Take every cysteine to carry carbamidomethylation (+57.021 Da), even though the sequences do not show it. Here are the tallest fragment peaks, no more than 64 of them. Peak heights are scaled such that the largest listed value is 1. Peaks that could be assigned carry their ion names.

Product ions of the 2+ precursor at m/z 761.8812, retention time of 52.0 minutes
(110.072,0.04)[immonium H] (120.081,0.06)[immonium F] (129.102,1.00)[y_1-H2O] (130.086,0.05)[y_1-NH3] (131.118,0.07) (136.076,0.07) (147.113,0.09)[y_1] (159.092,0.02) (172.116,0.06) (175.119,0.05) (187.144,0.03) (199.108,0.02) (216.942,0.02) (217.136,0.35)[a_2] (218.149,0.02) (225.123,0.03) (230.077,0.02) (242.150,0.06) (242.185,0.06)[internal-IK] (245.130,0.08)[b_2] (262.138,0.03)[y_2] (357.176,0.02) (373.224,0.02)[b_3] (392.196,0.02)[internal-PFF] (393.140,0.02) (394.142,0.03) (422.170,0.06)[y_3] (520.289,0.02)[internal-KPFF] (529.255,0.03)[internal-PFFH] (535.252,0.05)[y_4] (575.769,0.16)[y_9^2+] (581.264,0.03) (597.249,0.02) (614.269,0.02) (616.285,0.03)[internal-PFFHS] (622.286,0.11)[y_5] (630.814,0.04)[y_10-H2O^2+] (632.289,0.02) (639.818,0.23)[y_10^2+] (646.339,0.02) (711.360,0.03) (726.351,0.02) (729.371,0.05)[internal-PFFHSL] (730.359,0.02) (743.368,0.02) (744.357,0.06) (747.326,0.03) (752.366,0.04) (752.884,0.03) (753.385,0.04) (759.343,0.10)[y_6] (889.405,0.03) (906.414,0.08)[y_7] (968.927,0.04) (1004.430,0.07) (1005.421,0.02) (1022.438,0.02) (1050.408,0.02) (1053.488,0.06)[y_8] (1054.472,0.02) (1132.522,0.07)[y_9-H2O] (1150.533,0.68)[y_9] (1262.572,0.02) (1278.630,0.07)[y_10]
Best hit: MIKPFFHSLCDK
Probability correct: 99%
Modified residues: only the fixed ones
Theoretical neutral mass: 1521.7472 Da
Matched intensity: 75%
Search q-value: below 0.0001

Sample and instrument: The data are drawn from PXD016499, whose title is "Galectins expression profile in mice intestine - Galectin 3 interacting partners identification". Organism(s): Mus musculus. enzyme=trypsin. Fragmentation method: HCD.